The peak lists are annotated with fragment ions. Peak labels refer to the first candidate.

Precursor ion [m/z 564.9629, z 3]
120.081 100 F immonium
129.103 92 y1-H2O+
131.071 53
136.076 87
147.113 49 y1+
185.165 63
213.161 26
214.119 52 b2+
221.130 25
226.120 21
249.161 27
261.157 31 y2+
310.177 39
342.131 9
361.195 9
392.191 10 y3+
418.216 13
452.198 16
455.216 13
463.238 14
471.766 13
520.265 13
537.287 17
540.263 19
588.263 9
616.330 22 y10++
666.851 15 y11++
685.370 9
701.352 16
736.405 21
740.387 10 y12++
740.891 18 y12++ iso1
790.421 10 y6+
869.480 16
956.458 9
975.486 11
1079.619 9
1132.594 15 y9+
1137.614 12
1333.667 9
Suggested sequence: VNFTVDQVREIMNK
Chance of being right: 0.99
Calculated mass: 1691.8665 Da
Error: +0.2 ppm
Intensity explained: 41%
Bonds covered: 8 of 13
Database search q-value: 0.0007
Taxon: Plasmodium falciparum
Neutral mass: 1691.867 Da
Order not fixed by the main ion series: V1-N2, D6-V8, R9-I11

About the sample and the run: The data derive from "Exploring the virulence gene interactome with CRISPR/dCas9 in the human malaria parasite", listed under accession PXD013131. Biological source: Plasmodium falciparum 3D7. Recorded for this sample: strain: 3D7. The proteins had been digested by trypsin. Tandem mass spectra were obtained on Q Exactive HF-X by means of HCD fragmentation.